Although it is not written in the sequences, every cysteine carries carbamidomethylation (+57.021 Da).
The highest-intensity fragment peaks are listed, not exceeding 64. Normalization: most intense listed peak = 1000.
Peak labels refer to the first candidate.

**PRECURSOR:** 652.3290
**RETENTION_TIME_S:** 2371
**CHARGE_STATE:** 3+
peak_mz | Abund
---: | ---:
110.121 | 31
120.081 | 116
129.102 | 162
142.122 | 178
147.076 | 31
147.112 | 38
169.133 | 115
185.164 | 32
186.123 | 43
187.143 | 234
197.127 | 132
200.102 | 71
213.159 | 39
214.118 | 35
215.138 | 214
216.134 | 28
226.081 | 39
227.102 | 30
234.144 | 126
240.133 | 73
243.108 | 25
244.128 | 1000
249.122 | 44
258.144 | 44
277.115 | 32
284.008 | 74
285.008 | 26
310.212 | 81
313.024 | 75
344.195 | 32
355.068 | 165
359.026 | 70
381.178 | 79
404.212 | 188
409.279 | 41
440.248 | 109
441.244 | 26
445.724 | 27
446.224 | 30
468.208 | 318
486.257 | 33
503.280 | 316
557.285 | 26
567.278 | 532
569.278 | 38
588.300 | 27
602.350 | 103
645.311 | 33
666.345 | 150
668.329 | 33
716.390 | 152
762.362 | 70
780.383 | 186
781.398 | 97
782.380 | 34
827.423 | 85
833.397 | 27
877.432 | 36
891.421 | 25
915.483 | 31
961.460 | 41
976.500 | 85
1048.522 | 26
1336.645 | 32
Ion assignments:
- y1, 147.112
- y2, 234.144
- y3, 381.178
- y4, 468.208
- y5, 567.278
- y6, 666.345
- y7, 780.383
- y12, 1336.645
- b2, 215.138
- b7, 877.432
- b8, 976.500
- b10 2+, 588.300
- b11 2+, 645.311
- y1-H2O, 129.102
- y2-H2O, 216.134
- y4-CH4SO, 404.212
- y5-CH4SO, 503.280
- y6-CH4SO, 602.350
- y7-CH4SO, 716.390
- y8-NH3, 891.421
- y8-H2O 2+, 445.724
- y9-CH4SO, 915.483
- y9-H2O, 961.460
- b2-H2O, 197.127
- b3-H2O, 344.195
- a2, 187.143
- internal QNVV, 441.244
- internal KEEV, 486.257
- imm. F, 120.081
- y8-H2O 2+ isotope, 446.224
Best hit: ITFEKEEVAQNVVSM[Oxidation]SK [confident]
Error: -3.4 ppm | Matched intensity: 55% | Protein: N-myc-interactor (NMI, Q13287) | Position in protein: 107-123 | Measured neutral mass: 1953.965 Da | Residues whose order the peaks leave open: I1-T2, F3-K5, A9-Q10

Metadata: Species of origin: Homo sapiens. Method used for fragmentation: HCD.